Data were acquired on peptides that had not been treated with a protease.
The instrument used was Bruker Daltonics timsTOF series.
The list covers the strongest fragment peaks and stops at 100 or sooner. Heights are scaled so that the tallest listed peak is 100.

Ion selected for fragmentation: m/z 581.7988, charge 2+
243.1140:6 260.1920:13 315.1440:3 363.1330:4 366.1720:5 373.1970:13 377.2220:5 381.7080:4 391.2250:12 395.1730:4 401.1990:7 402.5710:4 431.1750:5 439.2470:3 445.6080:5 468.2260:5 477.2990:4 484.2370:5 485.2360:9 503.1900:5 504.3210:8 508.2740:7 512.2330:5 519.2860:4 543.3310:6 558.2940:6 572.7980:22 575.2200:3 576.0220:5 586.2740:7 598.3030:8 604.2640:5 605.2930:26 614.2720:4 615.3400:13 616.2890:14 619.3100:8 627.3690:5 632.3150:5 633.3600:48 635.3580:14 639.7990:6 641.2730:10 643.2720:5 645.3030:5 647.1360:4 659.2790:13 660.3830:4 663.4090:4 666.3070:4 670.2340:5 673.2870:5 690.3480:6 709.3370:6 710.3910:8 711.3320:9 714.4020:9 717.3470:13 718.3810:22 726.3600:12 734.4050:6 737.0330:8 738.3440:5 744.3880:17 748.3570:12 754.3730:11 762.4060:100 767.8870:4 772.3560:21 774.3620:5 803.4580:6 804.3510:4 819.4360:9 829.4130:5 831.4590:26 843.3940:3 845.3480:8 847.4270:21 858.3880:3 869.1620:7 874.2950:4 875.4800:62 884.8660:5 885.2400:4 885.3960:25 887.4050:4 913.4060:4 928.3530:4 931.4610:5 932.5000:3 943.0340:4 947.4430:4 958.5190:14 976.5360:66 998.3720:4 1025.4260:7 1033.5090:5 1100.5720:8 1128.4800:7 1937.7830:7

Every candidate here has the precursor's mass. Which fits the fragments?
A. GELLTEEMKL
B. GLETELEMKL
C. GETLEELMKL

Answer: C
Matched b and y ions by option: 4 for A, 7 for B and 11 for C.

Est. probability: 0.99
Explained peaks: y2 +KL at 260.1920, y3 +M at 391.2250, y4 +L at 504.3210, y5 +E at 633.3600, y6 +E at 762.4060, y6++ at 381.7080, y7 +L at 875.4800, y8 +T at 976.5360, b4 at 401.1990, b6 +EE at 659.2790, b7 +L at 772.3560, y5-H2O at 615.3400, y6-H2O at 744.3880, y6-NH3++ at 373.1970, y8-H2O at 958.5190, b5-H2O at 512.2330, b6-H2O at 641.2730, b7-H2O at 754.3730, b8-H2O at 885.3960, prec-H2O++ at 572.7980